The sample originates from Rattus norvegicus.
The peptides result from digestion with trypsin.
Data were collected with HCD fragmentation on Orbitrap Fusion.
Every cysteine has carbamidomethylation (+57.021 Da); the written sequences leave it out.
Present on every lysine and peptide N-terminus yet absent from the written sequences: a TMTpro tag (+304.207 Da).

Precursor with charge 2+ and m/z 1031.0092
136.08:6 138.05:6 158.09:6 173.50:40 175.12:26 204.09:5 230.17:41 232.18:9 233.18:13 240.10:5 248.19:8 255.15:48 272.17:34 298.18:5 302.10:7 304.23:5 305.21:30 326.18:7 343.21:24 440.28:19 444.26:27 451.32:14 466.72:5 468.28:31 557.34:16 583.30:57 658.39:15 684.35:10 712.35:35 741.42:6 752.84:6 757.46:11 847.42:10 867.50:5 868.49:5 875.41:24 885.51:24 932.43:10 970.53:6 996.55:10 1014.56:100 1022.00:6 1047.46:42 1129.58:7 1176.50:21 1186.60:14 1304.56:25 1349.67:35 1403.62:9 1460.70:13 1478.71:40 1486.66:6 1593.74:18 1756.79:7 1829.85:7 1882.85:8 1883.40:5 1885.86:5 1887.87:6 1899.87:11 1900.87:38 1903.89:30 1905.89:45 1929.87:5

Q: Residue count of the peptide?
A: It contains 15 residues.

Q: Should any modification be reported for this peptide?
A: Modifications to report: none.

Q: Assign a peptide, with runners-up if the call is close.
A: YDEYGDEQVTLTAPR
Reliability: secure, 99%
Alternatives: -

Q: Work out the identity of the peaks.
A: y1 at 175.12; y2 at 272.17; y3 at 343.21; y4 at 444.26; y5 at 557.34; y6 at 658.39; y7 at 757.46; y8 at 885.51; y9 at 1014.56; y10 at 1129.58; y11 at 1186.60; y12 at 1349.67; y13 at 1478.71; y14 at 1593.74; b1 at 468.28; b2 at 583.30; b3 at 712.35; b4 at 875.41; b5 at 932.43; b6 at 1047.46; b7 at 1176.50; b8 at 1304.56; b9 at 1403.62; y1-NH3 at 158.09; y2-NH3 at 255.15; y3-NH3 at 326.18; y8-H2O at 867.50; y8-NH3 at 868.49; y9-H2O at 996.55; y13-H2O at 1460.70; b10-H2O at 1486.66; a1 at 440.28; a3 at 684.35; a4 at 847.42; p-H2O++ at 1022.00; internal-GDE at 302.10; Y immonium at 136.08; whole tag at 305.21

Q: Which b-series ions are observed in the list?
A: b1, b2, b3, b4, b5, b6, b7, b8 and b9.

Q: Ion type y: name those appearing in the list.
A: y1, y2, y3, y4, y5, y6, y7, y8, y9, y10, y11, y12, y13 and y14.

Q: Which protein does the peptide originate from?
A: DNAJC18 (Dnajc18, F7F826), residues 142 to 156.